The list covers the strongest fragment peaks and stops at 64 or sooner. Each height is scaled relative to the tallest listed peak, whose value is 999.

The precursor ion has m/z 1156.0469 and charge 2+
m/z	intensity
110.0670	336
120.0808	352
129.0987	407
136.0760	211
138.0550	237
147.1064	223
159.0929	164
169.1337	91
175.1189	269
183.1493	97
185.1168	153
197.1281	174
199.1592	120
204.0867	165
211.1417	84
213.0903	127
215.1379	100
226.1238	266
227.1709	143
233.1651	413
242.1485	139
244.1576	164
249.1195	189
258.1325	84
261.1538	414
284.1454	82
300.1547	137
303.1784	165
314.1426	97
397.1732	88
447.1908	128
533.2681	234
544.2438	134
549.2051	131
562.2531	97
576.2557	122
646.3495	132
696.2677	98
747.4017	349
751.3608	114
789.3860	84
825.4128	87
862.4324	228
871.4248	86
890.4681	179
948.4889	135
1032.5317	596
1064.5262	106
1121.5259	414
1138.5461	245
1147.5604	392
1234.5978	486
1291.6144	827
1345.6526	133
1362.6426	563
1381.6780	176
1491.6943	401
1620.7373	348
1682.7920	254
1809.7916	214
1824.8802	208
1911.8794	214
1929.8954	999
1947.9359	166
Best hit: FIIEGMEEAGSN[Deamidated]GLDTLTEQR (99%)
Theoretical neutral mass: 2310.0686 Da
Matched intensity: 40%
Observed mass: 2310.079 Da
Order not fixed by the main ion series: F1-M6, G13-L14, T18-E19
Peak labels: 120.0808 [F immonium], 175.1189 [y1], 233.1651 [a2], 300.1547 [internal IEG], 303.1784 [y2], 533.2681 [y4], 646.3495 [y5], 747.4017 [y6], 862.4324 [y7], 1032.5317 [y9], 1147.5604 [y10], 1234.5978 [y11], 1291.6144 [y12], 1362.6426 [y13], 1491.6943 [y14], 1620.7373 [y15]

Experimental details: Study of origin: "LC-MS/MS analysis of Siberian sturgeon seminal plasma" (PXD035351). This sample is of Acipenser baerii origin. Conditions of this sample: material: seminal plasma; treatment: LH-RH injection. The protease here was trypsin. The spectra were recorded on Orbitrap Exploris 480.